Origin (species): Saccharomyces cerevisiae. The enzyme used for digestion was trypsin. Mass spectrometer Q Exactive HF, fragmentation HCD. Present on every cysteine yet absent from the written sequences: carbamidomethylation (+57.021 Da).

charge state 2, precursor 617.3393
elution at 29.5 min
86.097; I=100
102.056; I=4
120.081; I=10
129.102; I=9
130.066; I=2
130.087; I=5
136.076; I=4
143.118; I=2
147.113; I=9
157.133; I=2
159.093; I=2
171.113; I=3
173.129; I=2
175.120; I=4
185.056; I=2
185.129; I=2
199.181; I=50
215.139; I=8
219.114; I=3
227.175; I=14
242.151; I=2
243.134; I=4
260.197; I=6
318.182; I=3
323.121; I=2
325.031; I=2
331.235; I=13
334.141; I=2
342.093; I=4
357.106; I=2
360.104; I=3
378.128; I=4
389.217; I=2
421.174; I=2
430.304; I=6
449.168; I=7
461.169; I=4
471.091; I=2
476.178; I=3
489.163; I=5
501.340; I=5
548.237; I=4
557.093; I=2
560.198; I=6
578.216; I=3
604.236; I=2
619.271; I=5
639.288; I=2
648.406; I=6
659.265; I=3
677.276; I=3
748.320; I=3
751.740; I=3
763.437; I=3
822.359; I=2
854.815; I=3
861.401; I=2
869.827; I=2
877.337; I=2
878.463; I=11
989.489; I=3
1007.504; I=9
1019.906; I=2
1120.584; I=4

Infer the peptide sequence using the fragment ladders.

Neutral mass 1232.664 Da (precursor m/z 617.3393, 2+).

Reading from the C-terminal end, the y series starts at water plus a proton (19.018):
y1 147.113: +128.095 = K
y2 260.197: +113.084 = L/I
y3 331.235: +71.038 = A
y4 430.304: +99.069 = V
y5 501.340: +71.036 = A
y6 648.406: +147.066 = F
y7 763.437: +115.031 = D
y8 878.463: +115.026 = D
y9 1007.504: +129.041 = E
y10 1120.584: +113.080 = L/I
MH+ exceeds the last y ion by 113.09, corresponding to L/I

The match is ILEDDFAVALK (calculated mass 1232.665 Da). The mass differences alone cannot distinguish L from I.

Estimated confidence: confident
Annotation:
- 86.097: L/I immonium
- 199.181: a2
- 227.175: b2
- 331.235: y3
- 878.463: y8
- 120.081: F immonium
- 1007.504: y9
- 147.113: y1
- 129.102: y1-H2O
- 215.139: LE-CO internal
- 449.168: DDFA internal
- 430.304: y4
- 260.197: y2
- 648.406: y6
- 130.087: y1-NH3
- 501.340: y5
- 102.056: E immonium
- 243.134: LE internal
- 378.128: DDF internal
- 1120.584: y10
- 342.093: EDD-H2O internal
- 763.437: y7
- 219.114: FA internal
- 989.489: y9-H2O
- 171.113: AV internal
- 360.104: EDD internal
- 318.182: FAV internal
- 157.133: AL-CO internal
- 242.151: AVA internal
- 389.217: FAVA internal
- 334.141: DFA internal
- 143.118: AV-CO internal
- 185.129: AL internal